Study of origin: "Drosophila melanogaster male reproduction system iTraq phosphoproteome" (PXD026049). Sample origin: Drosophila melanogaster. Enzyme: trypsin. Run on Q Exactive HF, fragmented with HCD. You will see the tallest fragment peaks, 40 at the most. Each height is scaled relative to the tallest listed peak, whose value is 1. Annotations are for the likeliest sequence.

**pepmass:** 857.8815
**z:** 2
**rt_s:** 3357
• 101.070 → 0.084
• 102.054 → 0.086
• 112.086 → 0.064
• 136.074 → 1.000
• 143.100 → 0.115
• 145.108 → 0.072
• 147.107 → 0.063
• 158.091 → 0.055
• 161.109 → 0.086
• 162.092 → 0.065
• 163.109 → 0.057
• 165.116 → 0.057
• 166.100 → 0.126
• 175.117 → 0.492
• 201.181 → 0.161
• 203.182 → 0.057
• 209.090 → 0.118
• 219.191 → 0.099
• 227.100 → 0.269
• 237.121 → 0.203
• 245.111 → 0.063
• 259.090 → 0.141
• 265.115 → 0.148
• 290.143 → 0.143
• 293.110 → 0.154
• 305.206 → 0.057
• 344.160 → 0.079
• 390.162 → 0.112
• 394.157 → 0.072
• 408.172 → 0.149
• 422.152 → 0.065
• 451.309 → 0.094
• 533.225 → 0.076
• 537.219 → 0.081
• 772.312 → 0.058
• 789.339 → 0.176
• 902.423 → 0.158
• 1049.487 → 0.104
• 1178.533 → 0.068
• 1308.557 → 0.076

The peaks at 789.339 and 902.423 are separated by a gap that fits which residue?
The step is 113.084; leucine or isoleucine (L/I) has residue mass 113.084 and matches it.

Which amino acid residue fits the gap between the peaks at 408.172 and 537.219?
With a residue mass of 129.043, glutamate (E) matches the gap of 129.047.

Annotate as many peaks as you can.
175.117 y1 +R | 290.143 y2 +D | 533.225 y4 +NE | 789.339 y6 +QQ | 902.423 y7 +I | 1049.487 y8 +F | 1178.533 y9 +E | 245.111 b2 +[Acetyl]-TT | 408.172 b3 +Y | 537.219 b4 +E | 158.091 y1-NH3 | 772.312 y6-NH3 | 227.100 b2-H2O | 390.162 b3-H2O | 237.121 internal TY-CO | 259.090 internal EE | 265.115 internal TY | 293.110 internal YE | 394.157 internal TYE | 422.152 internal YEE | 101.070 Q immonium | 102.054 E immonium | 112.086 R-NH3 immonium | 136.074 Y immonium

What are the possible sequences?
{"[Acetyl]-TTYEEFIQQNEDR": 0.99}

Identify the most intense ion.
The peak at m/z 136.074 is Y immonium: the immonium ion of tyrosine.